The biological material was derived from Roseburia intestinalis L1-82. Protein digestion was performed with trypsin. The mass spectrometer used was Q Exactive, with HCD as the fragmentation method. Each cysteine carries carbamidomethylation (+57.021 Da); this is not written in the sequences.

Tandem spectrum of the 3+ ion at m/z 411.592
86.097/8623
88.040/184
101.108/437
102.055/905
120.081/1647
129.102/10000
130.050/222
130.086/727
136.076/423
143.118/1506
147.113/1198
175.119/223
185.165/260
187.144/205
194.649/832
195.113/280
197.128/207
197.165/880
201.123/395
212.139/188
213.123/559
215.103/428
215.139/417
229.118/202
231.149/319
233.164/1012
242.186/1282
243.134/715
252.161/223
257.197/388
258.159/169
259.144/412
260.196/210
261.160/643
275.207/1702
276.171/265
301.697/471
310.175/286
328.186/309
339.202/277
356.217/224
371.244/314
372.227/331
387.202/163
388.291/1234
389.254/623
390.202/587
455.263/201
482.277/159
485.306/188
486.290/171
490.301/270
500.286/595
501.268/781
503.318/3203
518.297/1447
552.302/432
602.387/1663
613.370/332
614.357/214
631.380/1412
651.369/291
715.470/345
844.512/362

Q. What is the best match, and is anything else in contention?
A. KFLEIVDLKK (confident)

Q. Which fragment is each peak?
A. 147.113 = y1, 275.207 = y2, 388.291 = y3, 194.649 = y3^2, 503.318 = y4, 252.161 = y4^2, 602.387 = y5, 301.697 = y5^2, 715.470 = y6, 844.512 = y7, 276.171 = b2, 389.254 = b3, 518.297 = b4, 631.380 = b5, 129.102 = y1-H2O, 130.086 = y1-NH3, 257.197 = y2-H2O, 485.306 = y4-H2O, 486.290 = y4-NH3, 258.159 = b2-H2O, 259.144 = b2-NH3, 371.244 = b3-H2O, 372.227 = b3-NH3, 500.286 = b4-H2O, 501.268 = b4-NH3, 613.370 = b5-H2O, 614.357 = b5-NH3, 101.108 = a1, 490.301 = a4, 201.123 = internal DL-CO, 215.103 = internal VD, 215.139 = internal LE-CO, 229.118 = internal DL, 233.164 = internal FL-CO, 242.186 = internal LK, 243.134 = internal LE, 261.160 = internal FL, 328.186 = internal IVD, 356.217 = internal LEI, 390.202 = internal FLE, 86.097 = immonium L/I, 88.040 = immonium D, 102.055 = immonium E, 120.081 = immonium F

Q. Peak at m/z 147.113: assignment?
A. m/z 147.113 is labelled y1, which refers to the last residue (K), charge 1+.

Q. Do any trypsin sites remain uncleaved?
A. Count: 2. Location: after K1 and K9.

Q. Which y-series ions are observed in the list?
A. y1, y2, y3, y4, y5, y6 and y7.